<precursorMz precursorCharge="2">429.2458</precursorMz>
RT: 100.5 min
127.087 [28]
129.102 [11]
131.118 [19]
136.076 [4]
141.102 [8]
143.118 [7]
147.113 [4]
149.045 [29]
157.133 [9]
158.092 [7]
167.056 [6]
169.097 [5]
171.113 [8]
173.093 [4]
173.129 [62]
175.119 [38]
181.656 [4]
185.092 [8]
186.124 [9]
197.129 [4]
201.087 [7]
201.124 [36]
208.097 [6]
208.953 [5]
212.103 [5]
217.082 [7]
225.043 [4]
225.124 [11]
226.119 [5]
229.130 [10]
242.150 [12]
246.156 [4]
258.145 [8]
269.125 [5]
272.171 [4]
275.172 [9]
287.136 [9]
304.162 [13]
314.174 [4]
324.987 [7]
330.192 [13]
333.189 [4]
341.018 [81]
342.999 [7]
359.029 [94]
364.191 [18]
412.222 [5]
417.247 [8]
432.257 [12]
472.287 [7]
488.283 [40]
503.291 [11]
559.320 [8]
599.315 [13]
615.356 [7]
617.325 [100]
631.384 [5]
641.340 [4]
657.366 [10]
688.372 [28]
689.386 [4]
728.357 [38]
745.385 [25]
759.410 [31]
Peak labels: 175.119 is y1 | 246.156 is y2 | 333.189 is y3 | 272.171 is y5²⁺ | 657.366 is y6 | 201.124 is b2 | 412.222 is b4 | 158.092 is y1-NH3 | 229.130 is y2-NH3 | 173.129 is a2
Peptide call: VTNPISAR 99%
Mods: none
Monoisotopic mass: 856.4767 Da
Mass error: +0.4 ppm
Backbone bonds with an ion: 6 of 7
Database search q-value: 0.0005
Species: Mycobacterium tuberculosis
Measured neutral mass: 856.477 Da

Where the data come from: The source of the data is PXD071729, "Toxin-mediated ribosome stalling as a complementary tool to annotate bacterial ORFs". The sample comes from Mycobacterium tuberculosis H37Rv. enzyme=trypsin. Run on Orbitrap Eclipse.